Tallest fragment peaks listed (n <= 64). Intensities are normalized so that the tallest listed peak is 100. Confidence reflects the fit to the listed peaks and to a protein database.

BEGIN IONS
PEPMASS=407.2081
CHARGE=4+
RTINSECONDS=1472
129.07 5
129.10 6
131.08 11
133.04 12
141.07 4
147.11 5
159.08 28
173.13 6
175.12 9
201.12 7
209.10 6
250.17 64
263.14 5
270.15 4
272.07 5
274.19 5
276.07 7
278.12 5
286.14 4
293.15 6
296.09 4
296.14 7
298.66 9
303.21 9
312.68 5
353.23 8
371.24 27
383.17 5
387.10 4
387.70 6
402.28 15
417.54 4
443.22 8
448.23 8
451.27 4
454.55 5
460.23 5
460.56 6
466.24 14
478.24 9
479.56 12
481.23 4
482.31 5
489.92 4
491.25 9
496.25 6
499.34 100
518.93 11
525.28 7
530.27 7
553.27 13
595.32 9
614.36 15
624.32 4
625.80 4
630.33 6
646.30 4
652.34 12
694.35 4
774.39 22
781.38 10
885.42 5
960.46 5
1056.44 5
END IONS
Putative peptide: ASAHSIVE[+57.0215]C[+57.0215]DPVRK
Match probability: 85%
Runners-up: something unlisted, 15%
Mods: carbamidomethylation on E8 and carbamidomethylation on C9; Molecular formula: C67H112N22O23S; Theoretical neutral mass: 1624.7991 Da; Precursor mass error: +2.6 ppm; Backbone bonds with an ion: 12 of 13; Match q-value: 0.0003; Source protein: Kinesin-like protein KIF11 (KIF11, P52732); Measured neutral mass: 1624.803 Da
Fragment assignments:
499.34,y4
250.17,y4²⁺
159.08,b2
774.39,y6
614.36,y5
402.28,y3
466.24,y11³⁺
133.04,Imm-C(cam)
131.08,a2
518.93,y13³⁺
303.21,y2
353.23,internal-PVR
296.14,internal-SAH
276.07,internal-C[+57.0215]D
201.12,internal-SI
530.27,y8²⁺
209.10,internal-AH
173.13,internal-SI-CO
630.33,y10²⁺
387.70,y6²⁺
129.10,y1-H2O
278.12,internal-SAH-H2O
147.11,y1
960.46,y7
383.17,internal-SAHS
482.31,y4-NH3
141.07,b2-H2O
286.14,internal-VE[+57.0215]
489.92,y12³⁺

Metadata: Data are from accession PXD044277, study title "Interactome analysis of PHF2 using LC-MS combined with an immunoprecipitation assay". Organism(s): Homo sapiens. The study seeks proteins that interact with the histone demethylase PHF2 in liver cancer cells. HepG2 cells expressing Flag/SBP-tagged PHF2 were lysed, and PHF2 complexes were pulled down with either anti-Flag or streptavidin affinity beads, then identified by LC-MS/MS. Experimental condition: strain: HepG2; material: cells; genotype: overexpression of Flag/SBP-tagged PHF2; extract: anti-Flag affinity pull-down; treatment: bait: Flag/SBP-PHF2. Proteins were subjected to digestion with trypsin. Fragmentation: HCD; instrument: Q Exactive.